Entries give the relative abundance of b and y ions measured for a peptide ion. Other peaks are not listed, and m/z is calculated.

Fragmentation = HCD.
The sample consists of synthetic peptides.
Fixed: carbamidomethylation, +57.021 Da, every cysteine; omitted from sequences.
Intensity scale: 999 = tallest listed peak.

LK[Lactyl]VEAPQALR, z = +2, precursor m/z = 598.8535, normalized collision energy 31
175.119	128	y1
288.203	20	y2
314.207	626	b2
359.240	33	y3
413.276	128	b3
419.737	3	b7²⁺
487.299	11	y4
511.798	7	b9²⁺
542.311	87	y9²⁺
542.318	87	b4
584.352	311	y5
613.356	13	b5
655.389	249	y6
784.431	573	y7
838.467	3	b7
883.500	999	y8
909.504	5	b8
1083.616	38	y9

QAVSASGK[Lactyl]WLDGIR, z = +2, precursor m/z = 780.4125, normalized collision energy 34
175.119	208	y1
200.103	354	b2
288.203	14	y2
299.171	291	b3
345.224	759	y3
386.203	27	b4
457.241	17	b5
460.251	159	y4
480.269	8	y7²⁺
508.780	10	y8²⁺
544.273	14	b6
573.336	197	y5
601.294	6	b7
759.415	374	y6
959.531	124	y7
1016.552	472	y8
1100.573	9	b10
1103.584	756	y9
1174.621	397	y10
1261.654	999	y11
1360.722	469	y12
1431.759	72	y13

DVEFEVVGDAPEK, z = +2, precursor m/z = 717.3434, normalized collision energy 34
147.113	168	y1
215.103	845	b2
276.155	54	y2
344.145	597	b3
373.208	999	y3
444.245	708	y4
491.214	158	b4
559.272	138	y5
616.294	779	y6
620.256	146	b5
715.362	683	y7
719.325	69	b6
814.430	449	y8
943.473	428	y9
1090.542	353	y10
1219.584	155	y11

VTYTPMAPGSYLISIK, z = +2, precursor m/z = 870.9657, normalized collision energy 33
147.113	233	y1
201.123	369	b2
260.197	103	y2
347.229	155	y3
364.187	61	b3
460.313	113	y4
465.234	146	b4
489.287	107	y9²⁺
524.805	45	y10²⁺
638.852	85	y12²⁺
736.460	54	y6
880.514	74	y8
977.567	999	y9
1048.604	389	y10
1179.644	105	y11
1276.697	939	y12

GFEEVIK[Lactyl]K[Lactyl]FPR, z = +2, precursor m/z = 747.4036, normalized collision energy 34
175.119	187	y1
205.097	312	b2
272.172	366	y2
334.140	160	b3
410.240	28	y5²⁺
419.240	270	y3
463.182	165	b4
466.782	33	y6²⁺
562.251	81	b5
619.356	448	y4
675.335	49	b6
819.472	742	y5
875.451	18	b7
932.556	999	y6
1031.625	420	y7
1160.667	324	y8
1289.710	151	y9